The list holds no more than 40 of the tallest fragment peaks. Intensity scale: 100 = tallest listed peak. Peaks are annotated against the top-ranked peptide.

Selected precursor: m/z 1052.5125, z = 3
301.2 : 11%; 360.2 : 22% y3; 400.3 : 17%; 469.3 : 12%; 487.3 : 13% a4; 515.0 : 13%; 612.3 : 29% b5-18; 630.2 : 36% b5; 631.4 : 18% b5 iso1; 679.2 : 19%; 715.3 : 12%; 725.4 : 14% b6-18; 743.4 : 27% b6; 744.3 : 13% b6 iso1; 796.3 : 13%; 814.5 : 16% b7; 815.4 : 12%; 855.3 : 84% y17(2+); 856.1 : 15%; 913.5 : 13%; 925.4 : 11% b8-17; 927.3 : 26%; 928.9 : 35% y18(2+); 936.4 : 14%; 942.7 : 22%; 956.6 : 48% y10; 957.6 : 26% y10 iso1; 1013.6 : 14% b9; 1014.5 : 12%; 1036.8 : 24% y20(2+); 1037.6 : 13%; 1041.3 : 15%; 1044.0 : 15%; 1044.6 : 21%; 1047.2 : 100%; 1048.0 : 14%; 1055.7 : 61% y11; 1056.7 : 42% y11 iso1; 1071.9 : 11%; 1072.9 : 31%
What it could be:
1. ETFHDIAQAASEFPGAQHYVGGNAALIGQR (confidence 0.90)
Modified residues: none
Calculated mass: 3154.5221 Da
Precursor error: -2.0 ppm
Matched intensity: 55%
Bonds covered: 10 of 29
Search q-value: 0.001
From protein: ADP-dependent glucokinase (Adpgk, Q8VDL4)
Position in protein: 137-166
Residues whose order the peaks leave open: E1-D5, Q8-A9, S11-E12, P14-Y19, G21-I27, G28-R30

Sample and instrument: This sample is of Mus musculus origin. Sample details: material: oncogene-expressing (E1A, HRas G12V) mouse embryonic fibroblasts; genotype: Rnf144b knockdown (shRNA); medium: DMEM with 10% FBS. Digestion of the proteins employed trypsin. Fragment spectra were generated by HCD and measured on Orbitrap Eclipse. Fragments were measured at unit resolution, so match them within 0.5 m/z.